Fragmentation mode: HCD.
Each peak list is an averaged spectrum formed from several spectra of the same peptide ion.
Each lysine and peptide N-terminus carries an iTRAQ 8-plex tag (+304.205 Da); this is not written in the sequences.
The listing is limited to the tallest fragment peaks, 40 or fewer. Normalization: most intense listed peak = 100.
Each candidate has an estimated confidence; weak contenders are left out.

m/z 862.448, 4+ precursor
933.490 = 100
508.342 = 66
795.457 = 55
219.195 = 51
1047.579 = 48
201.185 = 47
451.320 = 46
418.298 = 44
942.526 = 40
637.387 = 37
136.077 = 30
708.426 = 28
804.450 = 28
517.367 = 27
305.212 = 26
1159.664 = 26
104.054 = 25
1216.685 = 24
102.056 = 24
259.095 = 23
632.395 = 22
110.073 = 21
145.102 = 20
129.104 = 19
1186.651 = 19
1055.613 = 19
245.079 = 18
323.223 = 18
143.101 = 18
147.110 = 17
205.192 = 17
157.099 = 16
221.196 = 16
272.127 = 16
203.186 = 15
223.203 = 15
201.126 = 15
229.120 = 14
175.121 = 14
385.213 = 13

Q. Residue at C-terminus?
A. Lysine [K].

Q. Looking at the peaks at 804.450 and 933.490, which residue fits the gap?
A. The residue matching the gap of 129.040 is glutamate (E), residue mass 129.043.

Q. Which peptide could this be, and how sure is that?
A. LVDGDELIGVDLTSGEDEVMLFSAEGK, 99%

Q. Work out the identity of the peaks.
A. imm(E) = 102.056, imm(M) = 104.054, internal GV-CO = 129.104, internal GV = 157.099, internal DL-CO = 201.126, internal DL = 229.120, internal DE = 245.079, internal VDG = 272.127, intact tag = 305.212, internal IGVD = 385.213, b1+ = 418.298, y1+ = 451.320, y2+ = 508.342, b2+ = 517.367, b3+ = 632.395, y3+ = 637.387, y4+ = 708.426, y5+ = 795.457, b5+ = 804.450, b6+ = 933.490, y6+ = 942.526, y7+ = 1055.613, b8+ = 1159.664, y8+ = 1186.651, b9+ = 1216.685

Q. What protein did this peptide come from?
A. DNA gyrase subunit A (gyrA, P0AES4), residues 676 to 702.